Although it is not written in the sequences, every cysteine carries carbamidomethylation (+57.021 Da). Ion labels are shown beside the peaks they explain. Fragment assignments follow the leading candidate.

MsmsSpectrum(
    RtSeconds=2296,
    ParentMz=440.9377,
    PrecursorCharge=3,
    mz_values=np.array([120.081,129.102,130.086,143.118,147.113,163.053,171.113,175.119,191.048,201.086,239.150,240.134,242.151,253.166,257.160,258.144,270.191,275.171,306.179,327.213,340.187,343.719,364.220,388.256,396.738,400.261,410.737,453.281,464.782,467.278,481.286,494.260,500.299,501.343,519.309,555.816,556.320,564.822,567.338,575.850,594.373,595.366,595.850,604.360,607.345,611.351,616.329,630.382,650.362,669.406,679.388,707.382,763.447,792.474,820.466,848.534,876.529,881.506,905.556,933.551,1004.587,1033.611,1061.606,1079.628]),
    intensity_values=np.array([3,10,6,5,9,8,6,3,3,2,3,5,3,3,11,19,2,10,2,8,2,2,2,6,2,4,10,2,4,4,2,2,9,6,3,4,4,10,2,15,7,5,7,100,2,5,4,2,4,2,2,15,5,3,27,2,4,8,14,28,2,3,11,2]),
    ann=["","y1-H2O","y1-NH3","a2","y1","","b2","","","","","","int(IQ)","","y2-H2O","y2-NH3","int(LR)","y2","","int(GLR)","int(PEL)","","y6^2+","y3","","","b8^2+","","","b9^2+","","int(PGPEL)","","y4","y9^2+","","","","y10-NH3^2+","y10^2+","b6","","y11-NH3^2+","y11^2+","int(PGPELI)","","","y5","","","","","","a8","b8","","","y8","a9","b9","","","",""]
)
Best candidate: LGLRPGPELIQK (firm)
Mass error: -0.9 ppm
Matched intensity: 70%
Source protein: Queuine tRNA-ribosyltransferase catalytic subunit 1 (QTRT1, Q9BXR0)
Location: 77-88
Taxon: Homo sapiens
Neutral mass: 1319.791 Da

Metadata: Material from Homo sapiens was analysed. Frag. method: HCD.